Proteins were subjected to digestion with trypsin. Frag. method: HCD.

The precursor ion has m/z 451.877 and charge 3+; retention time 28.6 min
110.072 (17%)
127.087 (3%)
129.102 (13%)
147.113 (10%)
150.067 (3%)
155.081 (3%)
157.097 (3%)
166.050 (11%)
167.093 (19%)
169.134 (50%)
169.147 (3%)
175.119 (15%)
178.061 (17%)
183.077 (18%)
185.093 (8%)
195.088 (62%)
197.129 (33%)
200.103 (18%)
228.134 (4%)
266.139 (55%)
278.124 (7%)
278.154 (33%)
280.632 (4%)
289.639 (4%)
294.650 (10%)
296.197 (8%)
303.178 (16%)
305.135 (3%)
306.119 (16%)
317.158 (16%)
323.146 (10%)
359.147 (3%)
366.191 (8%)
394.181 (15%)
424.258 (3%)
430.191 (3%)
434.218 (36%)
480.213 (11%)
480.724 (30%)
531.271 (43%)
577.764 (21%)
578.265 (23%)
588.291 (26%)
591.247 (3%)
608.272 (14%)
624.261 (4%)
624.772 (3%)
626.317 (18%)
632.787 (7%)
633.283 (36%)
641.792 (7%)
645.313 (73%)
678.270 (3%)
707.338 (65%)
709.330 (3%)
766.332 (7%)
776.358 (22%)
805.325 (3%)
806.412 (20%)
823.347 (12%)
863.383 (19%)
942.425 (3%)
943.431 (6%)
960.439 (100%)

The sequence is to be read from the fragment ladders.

The uncharged mass of the precursor at m/z 451.877 (3+) is 1352.609 Da.

y ladder, read from the C-terminal end, beginning with water plus a proton (19.018):
y1 175.119: +156.101 = R
y2 303.178: +128.059 = Q
y3 434.218: +131.040 = M
y4 531.271: +97.053 = P
y5 588.291: +57.020 = G
y6 645.313: +57.022 = G
y7 776.358: +131.045 = M
y8 863.383: +87.025 = S
y9 960.439: +97.056 = P
Last y -> MH+ (whole peptide): 393.18 = an unread stretch

From the N-terminus, the b series, with one proton (1.007) as its origin:
b2 200.103: +199.096 = possibly A + Q
b4 394.181: +194.078 = possibly G + H
b6 578.265: +184.084 = possibly P + S
b8 766.332: +188.067 = possibly G + M, or S + T
b9 823.347: +57.015 = G

What the steps support is [199.096 Da][194.078 Da]PSMGGPMQR; they leave the rest open.

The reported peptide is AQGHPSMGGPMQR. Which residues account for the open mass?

The gap of 199.096 is AQ, calculated 199.096.
The gap of 194.078 is GH, calculated 194.080.
Calculated mass 1352.608 Da; observed 1352.609 Da.

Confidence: 0.99
Peak identities: [(175.119, "y1"), (303.178, "y2"), (434.218, "y3"), (531.271, "y4"), (266.139, "y4²⁺"), (588.291, "y5"), (294.650, "y5²⁺"), (645.313, "y6"), (776.358, "y7"), (863.383, "y8"), (960.439, "y9"), (480.724, "y9²⁺"), (577.764, "y11²⁺"), (641.792, "y12²⁺"), (200.103, "b2"), (394.181, "b4"), (578.265, "b6"), (289.639, "b6²⁺"), (766.332, "b8"), (823.347, "b9"), (942.425, "y9-H2O"), (632.787, "y12-H2O²⁺"), (633.283, "y12-NH3²⁺"), (183.077, "b2-NH3"), (280.632, "b6-H2O²⁺"), (366.191, "a4"), (127.087, "int. GP-CO"), (155.081, "int. GP"), (157.097, "int. PS-CO"), (167.093, "int. GH-CO"), (185.093, "int. PS"), (195.088, "int. GH"), (323.146, "int. QGH"), (110.072, "immonium H")]